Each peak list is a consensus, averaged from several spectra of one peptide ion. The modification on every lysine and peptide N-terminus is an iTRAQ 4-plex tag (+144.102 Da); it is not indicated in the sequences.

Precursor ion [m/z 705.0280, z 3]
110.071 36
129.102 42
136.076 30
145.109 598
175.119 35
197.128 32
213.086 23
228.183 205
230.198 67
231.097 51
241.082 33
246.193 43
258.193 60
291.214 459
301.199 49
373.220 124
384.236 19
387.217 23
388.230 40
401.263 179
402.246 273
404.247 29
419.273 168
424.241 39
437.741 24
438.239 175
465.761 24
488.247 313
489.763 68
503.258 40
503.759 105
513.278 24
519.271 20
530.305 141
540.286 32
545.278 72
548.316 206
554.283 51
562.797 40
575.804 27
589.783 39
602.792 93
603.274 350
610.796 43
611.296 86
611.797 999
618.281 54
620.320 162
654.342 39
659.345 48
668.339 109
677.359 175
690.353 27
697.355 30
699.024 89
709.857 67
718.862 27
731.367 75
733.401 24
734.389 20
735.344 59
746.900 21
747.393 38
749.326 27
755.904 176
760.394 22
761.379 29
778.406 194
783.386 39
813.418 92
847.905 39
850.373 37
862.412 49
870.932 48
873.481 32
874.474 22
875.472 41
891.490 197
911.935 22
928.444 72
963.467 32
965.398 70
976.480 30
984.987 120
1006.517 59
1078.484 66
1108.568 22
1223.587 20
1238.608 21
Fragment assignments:
* 291.214 = y1 +K
* 419.273 = y2 +Q
* 548.316 = y3 +E
* 677.359 = y4 +E
* 778.406 = y5 +T
* 891.490 = y6 +L
* 1238.608 = y9 +MTD
* 755.904 = y10(2+) +K
* 813.418 = y11(2+) +D
* 870.932 = y12(2+) +D
* 928.444 = y13(2+) +D
* 258.193 = b1 +I
* 373.220 = b2 +D
* 488.247 = b3 +D
* 603.274 = b4 +D
* 875.472 = b5 +K
* 438.239 = b5(2+)
* 1006.517 = b6 +M
* 503.759 = b6(2+)
* 554.283 = b7(2+) +T
* 611.797 = b8(2+) +D
* 668.339 = b9(2+) +L
* 718.862 = b10(2+) +T
* 783.386 = b11(2+) +E
* 847.905 = b12(2+) +E
* 911.935 = b13(2+) +Q
* 401.263 = y2-H2O
* 402.246 = y2-NH3
* 530.305 = y3-H2O
* 659.345 = y4-H2O
* 760.394 = y5-H2O
* 761.379 = y5-NH3
* 873.481 = y6-H2O
* 610.796 = y9-H2O(2+)
* 611.296 = y9-NH3(2+)
* 746.900 = y10-H2O(2+)
* 747.393 = y10-NH3(2+)
* 862.412 = y12-NH3(2+)
* 545.278 = b7-H2O(2+)
* 602.792 = b8-H2O(2+)
* 709.857 = b10-H2O(2+)
* 230.198 = a1
* 699.024 = prec-H2O(3+)
* 213.086 = TE-H2O internal
* 231.097 = TE internal
* 388.230 = DK internal
* 404.247 = KM internal
* 503.258 = DDK internal
* 519.271 = DKM internal
* 618.281 = DDDK internal
* 620.320 = DKMT internal
* 145.109 = tag ion
* 874.474 = y6-H2O isotope
Sequence: IDDDKMTDLTEEQK
Certainty: very strong, 99%
Elemental formula: C80[13C]9H149N20[15N]3O33S | Theoretical neutral mass: 2112.0622 Da | Backbone bonds with an ion: 13 of 13 | Residues whose order the peaks leave open: none

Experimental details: Sample species: Plasmodium falciparum. Fragmented by HCD.